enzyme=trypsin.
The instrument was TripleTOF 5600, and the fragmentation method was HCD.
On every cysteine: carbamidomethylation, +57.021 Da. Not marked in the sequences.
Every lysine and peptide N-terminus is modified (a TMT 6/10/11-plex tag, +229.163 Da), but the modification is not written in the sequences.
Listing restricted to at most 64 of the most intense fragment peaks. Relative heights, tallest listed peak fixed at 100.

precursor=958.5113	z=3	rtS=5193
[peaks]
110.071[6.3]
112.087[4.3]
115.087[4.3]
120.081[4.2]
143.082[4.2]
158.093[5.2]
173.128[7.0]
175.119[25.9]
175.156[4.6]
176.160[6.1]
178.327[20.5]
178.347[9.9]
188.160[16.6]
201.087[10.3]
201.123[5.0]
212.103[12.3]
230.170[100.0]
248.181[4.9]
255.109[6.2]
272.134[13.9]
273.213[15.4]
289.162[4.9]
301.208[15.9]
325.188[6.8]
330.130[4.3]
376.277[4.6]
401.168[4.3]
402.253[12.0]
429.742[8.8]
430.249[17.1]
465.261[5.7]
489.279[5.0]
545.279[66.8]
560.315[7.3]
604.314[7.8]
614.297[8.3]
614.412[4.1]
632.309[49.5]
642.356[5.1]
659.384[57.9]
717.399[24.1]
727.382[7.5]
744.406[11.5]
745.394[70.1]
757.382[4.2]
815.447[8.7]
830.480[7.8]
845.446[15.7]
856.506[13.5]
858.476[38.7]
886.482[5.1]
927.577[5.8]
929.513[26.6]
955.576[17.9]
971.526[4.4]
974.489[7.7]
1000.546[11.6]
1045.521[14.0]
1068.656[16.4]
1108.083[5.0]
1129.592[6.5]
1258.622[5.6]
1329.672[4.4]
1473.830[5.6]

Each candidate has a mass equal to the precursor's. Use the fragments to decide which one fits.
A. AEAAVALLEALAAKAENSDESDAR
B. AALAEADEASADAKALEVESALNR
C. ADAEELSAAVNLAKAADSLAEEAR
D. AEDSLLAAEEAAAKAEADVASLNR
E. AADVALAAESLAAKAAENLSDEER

D: AEDSLLAAEEAAAKAEADVASLNR. Matching the b and y ions to the spectrum gives 3 for A, 6 for B, 4 for C, 21 for D and 2 for E.

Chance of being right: 99%
Fragment matches: 112.087 -> imm. R-NH3; 115.087 -> internal-AA-CO; 143.082 -> internal-AA; 158.093 -> y1-NH3; 173.128 -> internal-SL-CO; 175.119 -> y1; 201.087 -> internal-AE; 201.123 -> internal-SL; 230.170 -> intact tag; 272.134 -> y2-NH3; 273.213 -> a1; 289.162 -> y2; 301.208 -> b1; 330.130 -> internal-AEE; 401.168 -> internal-AAEE; 430.249 -> b2; 489.279 -> y4; 545.279 -> b3; 560.315 -> y5; 604.314 -> a4; 614.297 -> b4-H2O; 632.309 -> b4; 642.356 -> y6-NH3; 659.384 -> y6; 717.399 -> a5; 727.382 -> b5-H2O; 745.394 -> b5; 757.382 -> y7-NH3; 830.480 -> a6; 845.446 -> y8; 858.476 -> b6; 929.513 -> b7; 974.489 -> y9; 1000.546 -> b8; 1045.521 -> y10; 1108.083 -> b18(2+); 1129.592 -> b9; 1258.622 -> b10; 1329.672 -> b11; 1473.830 -> y12